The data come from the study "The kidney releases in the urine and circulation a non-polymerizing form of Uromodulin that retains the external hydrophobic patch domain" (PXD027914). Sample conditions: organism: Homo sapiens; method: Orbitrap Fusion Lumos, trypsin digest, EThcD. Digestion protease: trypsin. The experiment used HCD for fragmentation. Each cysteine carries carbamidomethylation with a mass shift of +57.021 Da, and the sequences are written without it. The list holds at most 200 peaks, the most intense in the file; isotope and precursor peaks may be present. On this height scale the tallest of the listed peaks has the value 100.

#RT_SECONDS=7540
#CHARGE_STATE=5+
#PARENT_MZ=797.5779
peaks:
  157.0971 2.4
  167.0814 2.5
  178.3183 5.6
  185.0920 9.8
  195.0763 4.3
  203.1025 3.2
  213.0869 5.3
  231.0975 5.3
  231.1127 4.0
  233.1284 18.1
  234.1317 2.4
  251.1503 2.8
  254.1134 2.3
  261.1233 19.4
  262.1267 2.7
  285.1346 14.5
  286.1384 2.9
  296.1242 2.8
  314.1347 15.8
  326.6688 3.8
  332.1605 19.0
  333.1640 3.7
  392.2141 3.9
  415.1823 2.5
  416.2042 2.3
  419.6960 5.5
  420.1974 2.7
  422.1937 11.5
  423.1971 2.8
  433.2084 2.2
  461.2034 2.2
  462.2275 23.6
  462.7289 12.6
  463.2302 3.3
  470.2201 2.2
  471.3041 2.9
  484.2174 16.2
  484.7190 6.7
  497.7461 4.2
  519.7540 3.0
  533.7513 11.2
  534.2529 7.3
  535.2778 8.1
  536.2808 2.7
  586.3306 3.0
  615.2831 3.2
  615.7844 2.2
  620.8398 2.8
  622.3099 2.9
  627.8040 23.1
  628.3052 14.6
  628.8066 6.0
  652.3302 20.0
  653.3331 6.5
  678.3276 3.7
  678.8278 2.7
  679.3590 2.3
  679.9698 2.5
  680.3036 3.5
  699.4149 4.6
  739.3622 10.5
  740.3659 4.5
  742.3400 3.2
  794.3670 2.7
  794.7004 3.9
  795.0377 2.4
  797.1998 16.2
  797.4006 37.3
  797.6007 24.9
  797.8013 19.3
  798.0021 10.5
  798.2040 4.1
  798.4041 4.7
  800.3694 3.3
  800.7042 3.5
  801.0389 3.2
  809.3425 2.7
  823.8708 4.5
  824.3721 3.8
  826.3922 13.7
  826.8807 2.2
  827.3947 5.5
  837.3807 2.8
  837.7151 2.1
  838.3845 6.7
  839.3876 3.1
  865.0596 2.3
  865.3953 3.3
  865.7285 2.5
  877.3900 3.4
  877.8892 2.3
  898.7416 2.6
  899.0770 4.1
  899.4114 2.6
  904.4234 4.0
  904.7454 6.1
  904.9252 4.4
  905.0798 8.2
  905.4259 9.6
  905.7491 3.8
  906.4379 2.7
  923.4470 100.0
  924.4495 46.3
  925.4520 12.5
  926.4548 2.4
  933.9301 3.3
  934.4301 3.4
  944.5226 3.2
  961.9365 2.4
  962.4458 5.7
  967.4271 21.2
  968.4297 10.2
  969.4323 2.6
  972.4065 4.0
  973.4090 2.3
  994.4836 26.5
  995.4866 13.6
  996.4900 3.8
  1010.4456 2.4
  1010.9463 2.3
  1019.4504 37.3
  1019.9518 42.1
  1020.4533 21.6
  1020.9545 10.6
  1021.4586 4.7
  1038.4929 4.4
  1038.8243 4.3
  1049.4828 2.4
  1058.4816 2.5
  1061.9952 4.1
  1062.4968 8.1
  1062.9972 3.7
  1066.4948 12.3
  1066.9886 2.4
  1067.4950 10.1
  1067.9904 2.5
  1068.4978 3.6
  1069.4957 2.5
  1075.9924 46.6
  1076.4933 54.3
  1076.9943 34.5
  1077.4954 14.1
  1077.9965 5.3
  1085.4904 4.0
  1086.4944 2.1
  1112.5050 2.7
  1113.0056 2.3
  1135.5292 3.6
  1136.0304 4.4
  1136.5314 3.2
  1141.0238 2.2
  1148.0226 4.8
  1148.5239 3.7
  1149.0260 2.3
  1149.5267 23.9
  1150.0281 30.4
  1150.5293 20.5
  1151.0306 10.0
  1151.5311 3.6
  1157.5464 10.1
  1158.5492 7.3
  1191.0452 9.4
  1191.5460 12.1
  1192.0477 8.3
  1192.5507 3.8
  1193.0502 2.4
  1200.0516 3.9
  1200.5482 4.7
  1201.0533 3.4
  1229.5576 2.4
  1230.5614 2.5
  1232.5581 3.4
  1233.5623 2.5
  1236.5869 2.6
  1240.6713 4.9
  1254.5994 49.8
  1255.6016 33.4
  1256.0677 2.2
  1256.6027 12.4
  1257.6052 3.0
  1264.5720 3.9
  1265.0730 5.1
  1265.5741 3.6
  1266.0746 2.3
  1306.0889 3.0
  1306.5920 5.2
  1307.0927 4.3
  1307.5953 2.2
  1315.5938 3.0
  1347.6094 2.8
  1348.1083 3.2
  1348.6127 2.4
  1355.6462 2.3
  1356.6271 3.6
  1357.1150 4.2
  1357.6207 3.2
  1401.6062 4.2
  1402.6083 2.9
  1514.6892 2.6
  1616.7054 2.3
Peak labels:
392.2141,y4+
652.3302,y6+ +PY
326.6688,y6++
739.3622,y7+ +S
826.3922,y8+ +S
923.4470,y9+ +P
462.2275,y9++
994.4836,y10+ +A
497.7461,y10++
1157.5464,y11+ +Y
1254.5994,y12+ +P
627.8040,y12++
1355.6462,y13+ +T
678.3276,y13++
1049.4828,y29+++
285.1346,b2+ +FH
422.1937,b3+ +H
535.2778,b4+ +I
622.3099,b5+ +S
838.3845,b7+ +TD
419.6960,b7++
967.4271,b8+ +E
484.2174,b8++
1066.4948,b9+ +V
533.7513,b9++
1229.5576,b10+ +Y
615.2831,b10++
1401.6062,b12+ +GD
1514.6892,b13+ +L
904.4234,b16++ +HGV
961.9365,b17++ +D
1019.4504,b18++ +D
679.9698,b18+++
1075.9924,b19++ +L
1149.5267,b20++ +F
1200.0516,b21++ +T
800.3694,b21+++
1264.5720,b22++ +E
1236.5869,y12-H2O+
1010.4456,b18-H2O++
1191.0452,b21-H2O++
1306.0889,b23-H2O++
157.0971,int. GV
167.0814,int. PS-H2O
185.0920,int. PS
203.1025,int. TT
213.0869,int. TE-H2O
231.0975,int. TE
233.1284,int. PY-CO
251.1503,int. HI
261.1233,int. PY
286.1384,int. GDL
332.1605,int. PYA
423.1971,int. GDLH
433.2084,int. TPYA
234.1317,int. PY-CO M+1
262.1267,int. PY M+1
333.1640,int. PYA M+1
420.1974,b7++ M+1
462.7289,y9++ M+1
463.2302,y9++ M+2
484.7190,b8++ M+1
534.2529,b9++ M+1
536.2808,b4+ M+1
615.7844,b10++ M+1
628.3052,y12++ M+1
628.8066,y12++ M+2
653.3331,y6+ M+1
678.8278,y13++ M+1
680.3036,b18+++ M+1
740.3659,y7+ M+1
800.7042,b21+++ M+1
801.0389,b21+++ M+2
827.3947,y8+ M+1
839.3876,b7+ M+1
904.9252,b16++ M+1
924.4495,y9+ M+1
925.4520,y9+ M+2
926.4548,y9+ M+3
968.4297,b8+ M+1
969.4323,b8+ M+2
995.4866,y10+ M+1
996.4900,y10+ M+2
1010.9463,b18-H2O++ M+1
1019.9518,b18++ M+1
1020.4533,b18++ M+2
1020.9545,b18++ M+3
1067.4950,b9+ M+1
1068.4978,b9+ M+2
1069.4957,b9+ M+3
1076.4933,b19++ M+1
1076.9943,b19++ M+2
1077.4954,b19++ M+3
1150.0281,b20++ M+1
1150.5293,b20++ M+2
1151.0306,b20++ M+3
1158.5492,y11+ M+1
1191.5460,b21-H2O++ M+1
1192.0477,b21-H2O++ M+2
1192.5507,b21-H2O++ M+3
1200.5482,b21++ M+1
1201.0533,b21++ M+2
1230.5614,b10+ M+1
1255.6016,y12+ M+1
1256.6027,y12+ M+2
1257.6052,y12+ M+3
1265.0730,b22++ M+1
1265.5741,b22++ M+2
1266.0746,b22++ M+3
1306.5920,b23-H2O++ M+1
1307.0927,b23-H2O++ M+2
1307.5953,b23-H2O++ M+3
1402.6083,b12+ M+1
Leading candidate: FHHISTDEVYGDLHGVDDLFTETTPYAPSSPYSASK
Reliability: probable
Other candidates: none
Molecular formula: C179H255N43O61
Matched intensity: 75%
Bond coverage: 26 of 35
Order not shown by the fragments: F1-H2, T6-D7, G11-D12, H14-V16, P31-Y32, S33-K36